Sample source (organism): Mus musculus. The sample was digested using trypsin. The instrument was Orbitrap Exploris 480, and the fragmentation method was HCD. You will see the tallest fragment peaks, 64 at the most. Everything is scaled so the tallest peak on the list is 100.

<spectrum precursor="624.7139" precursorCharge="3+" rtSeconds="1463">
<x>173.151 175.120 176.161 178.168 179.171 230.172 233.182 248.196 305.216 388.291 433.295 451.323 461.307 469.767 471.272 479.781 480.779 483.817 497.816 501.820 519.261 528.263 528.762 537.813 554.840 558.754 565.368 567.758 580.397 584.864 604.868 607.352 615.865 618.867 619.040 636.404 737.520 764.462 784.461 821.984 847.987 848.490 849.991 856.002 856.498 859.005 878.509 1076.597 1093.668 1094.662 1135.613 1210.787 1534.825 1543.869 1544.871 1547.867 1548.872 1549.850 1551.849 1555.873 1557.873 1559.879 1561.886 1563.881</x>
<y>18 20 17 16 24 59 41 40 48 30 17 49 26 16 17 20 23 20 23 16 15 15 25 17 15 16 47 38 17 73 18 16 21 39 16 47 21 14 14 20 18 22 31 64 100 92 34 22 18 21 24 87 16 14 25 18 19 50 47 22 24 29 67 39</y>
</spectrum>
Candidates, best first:
- [TMTpro]-K[TMTpro]QENQANK[TMTpro] (99%)
Modifications: a TMTpro tag on the N-terminus, a TMTpro tag on K1 and a TMTpro tag on K8
Precursor mass error: +8.1 ppm
Share of listed intensity explained: 20%
Cleavages seen: 7 of 7
Source protein: DnaJ homolog subfamily C member 30, mitochondrial (Dnajc30, P59041)
Location: 185-192
Precursor neutral mass: 1871.120 Da
Order taken from the database: none
Peak annotations: y1 +K[TMTpro] 451.323; y2 +N 565.368; y3 +A 636.404; y4 +Q 764.462; y5 +N 878.509; y7 +QE 1135.613; b1 +[TMTpro]-K[TMTpro] 737.520; b2++ +Q 433.295; b3++ +E 497.816; b4++ +N 554.840; b5++ +Q 618.867; prec-NH3+++ 619.040; whole tag 305.216